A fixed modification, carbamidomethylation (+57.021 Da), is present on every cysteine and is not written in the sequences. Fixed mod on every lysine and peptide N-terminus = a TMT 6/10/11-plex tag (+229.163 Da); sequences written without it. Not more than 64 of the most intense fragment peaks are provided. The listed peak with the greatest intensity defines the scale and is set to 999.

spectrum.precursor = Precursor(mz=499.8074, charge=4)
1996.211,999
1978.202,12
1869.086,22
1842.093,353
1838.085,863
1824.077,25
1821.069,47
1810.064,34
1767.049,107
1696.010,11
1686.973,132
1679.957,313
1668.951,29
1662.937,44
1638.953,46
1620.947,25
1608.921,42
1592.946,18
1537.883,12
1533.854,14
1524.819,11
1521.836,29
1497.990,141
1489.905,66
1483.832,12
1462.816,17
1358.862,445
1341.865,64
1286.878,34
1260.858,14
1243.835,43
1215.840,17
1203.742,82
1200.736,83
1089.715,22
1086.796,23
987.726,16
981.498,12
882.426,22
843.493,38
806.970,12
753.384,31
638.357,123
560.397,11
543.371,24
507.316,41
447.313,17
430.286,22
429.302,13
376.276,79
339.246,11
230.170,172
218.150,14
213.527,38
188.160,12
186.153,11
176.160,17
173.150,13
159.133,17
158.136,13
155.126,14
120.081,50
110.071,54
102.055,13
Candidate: AKKVEDMMK
Estimated probability: 0.99
Also possible: n/a
Elemental formula: C77[13C]16H162N16[15N]4O22S2
Calculated mass: 1995.2032 Da
Mass error: -1.4 ppm
Explained intensity: 42%
Cleavages seen: 7 of 8
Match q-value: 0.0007
From protein: Elongation factor 2 (EEF2, P13639)
Residues the ladder does not order: none
Explained peaks: imm. E 102.055 | intact tag 230.170 | b3^3 339.246 | y1 376.276 | y2 507.316 | y3 638.357 | y4 753.384 | y5 882.426 | y6 981.498 | a3 987.726 | a5 1215.840 | b5 1243.835 | b6 1358.862 | b7 1489.905 | a8 1592.946 | b8 1620.947 | y8 1696.010 | parent 1996.211

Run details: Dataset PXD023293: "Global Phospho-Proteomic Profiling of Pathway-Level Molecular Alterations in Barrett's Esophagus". The material is from Homo sapiens. Sample details: material: esophageal biopsy; multiplexed: Barrett's esophagus, paired adjacent normal and non-Barrett's control biopsies. Digestion was done with trypsin. Spectra from Q Exactive HF-X. Peaks come from MaxQuant's processed lists, in which most multiply charged fragments are given as 1+.